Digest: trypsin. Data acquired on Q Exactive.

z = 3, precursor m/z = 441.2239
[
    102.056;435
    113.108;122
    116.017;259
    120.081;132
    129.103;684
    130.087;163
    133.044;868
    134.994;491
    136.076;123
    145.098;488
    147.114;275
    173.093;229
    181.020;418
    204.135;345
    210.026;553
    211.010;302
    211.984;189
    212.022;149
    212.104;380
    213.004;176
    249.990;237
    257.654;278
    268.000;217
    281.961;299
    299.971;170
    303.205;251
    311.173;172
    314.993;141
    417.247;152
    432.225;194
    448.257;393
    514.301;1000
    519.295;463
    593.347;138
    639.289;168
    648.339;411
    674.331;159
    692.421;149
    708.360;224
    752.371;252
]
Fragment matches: 147.114 [y1+ +K] | 204.135 [y2+ +G] | 303.205 [y3+ +V] | 417.247 [y4+ +N] | 514.301 [y5+ +P] | 257.654 [y5++] | 674.331 [y6+ +C[Carbamidomethyl]] | 448.257 [b4+] | 519.295 [b5+ +A] | 648.339 [b6+ +E] | 129.103 [y1-H2O+] | 130.087 [y1-NH3+] | 311.173 [int. PNV] | 102.056 [E immonium] | 133.044 [C(cam) immonium] | 136.076 [Y immonium]
Best hit: KGYVAEC[Carbamidomethyl]PNVGK
Est. probability: 99%
Modified residues: carbamidomethylation on C7
Calculated monoisotopic mass: 1320.6496 Da
Bond coverage: 8 of 11
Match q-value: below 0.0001
Measured neutral mass: 1320.650 Da